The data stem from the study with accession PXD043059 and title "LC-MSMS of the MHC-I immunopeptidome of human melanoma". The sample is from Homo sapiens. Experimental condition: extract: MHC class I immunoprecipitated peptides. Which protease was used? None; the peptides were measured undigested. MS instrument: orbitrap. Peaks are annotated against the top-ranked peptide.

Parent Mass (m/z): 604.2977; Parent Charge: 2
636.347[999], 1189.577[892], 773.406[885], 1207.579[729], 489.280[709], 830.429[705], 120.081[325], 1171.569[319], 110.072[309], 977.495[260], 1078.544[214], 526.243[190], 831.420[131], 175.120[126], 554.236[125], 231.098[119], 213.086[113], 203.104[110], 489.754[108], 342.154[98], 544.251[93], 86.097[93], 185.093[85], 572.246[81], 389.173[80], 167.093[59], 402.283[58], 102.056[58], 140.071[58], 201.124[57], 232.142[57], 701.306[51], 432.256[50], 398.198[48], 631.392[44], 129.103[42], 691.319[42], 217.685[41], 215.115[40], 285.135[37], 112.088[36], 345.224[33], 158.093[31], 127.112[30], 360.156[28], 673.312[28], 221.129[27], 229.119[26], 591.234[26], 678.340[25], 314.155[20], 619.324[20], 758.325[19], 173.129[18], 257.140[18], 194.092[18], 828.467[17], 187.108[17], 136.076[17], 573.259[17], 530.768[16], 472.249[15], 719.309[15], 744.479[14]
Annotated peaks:
ion	m/z
y1 +R	175.120
y2 +G	232.142
y3 +L	345.224
y4 +S	432.256
y5 +G	489.280
y6 +F	636.347
y7 +H	773.406
y8 +G	830.429
y9 +F	977.495
y10 +T	1078.544
b2 +ET	231.098
b5 +FGH	572.246
b6 +F	719.309
b6^2	360.156
y1-NH3	158.093
y2-NH3	215.115
y5-NH3	472.249
y6-NH3	619.324
y10-H2O^2	530.768
b2-H2O	213.086
b5-H2O	554.236
b6-H2O	701.306
b7-H2O	758.325
a1	102.056
a2	203.104
a5	544.251
a6	691.319
prec	1207.579
int. SL-CO	173.129
int. SL	201.124
int. HF-CO	257.140
int. HF	285.135
int. FGH	342.154
imm L/I	86.097
imm H	110.072
imm R-NH3	112.088
imm F	120.081
Potential peptides:
#1 ETFGHFGSLGR, 99%
Modified residues: none
Elemental formula: C54H78N16O16
Precursor error: +2.2 ppm
Cleavages seen: 10 of 10
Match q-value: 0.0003
Source protein: Probable RNA-binding protein 19 (RBM19, Q9Y4C8)
Protein's organism: Homo sapiens
Order not shown by the fragments: none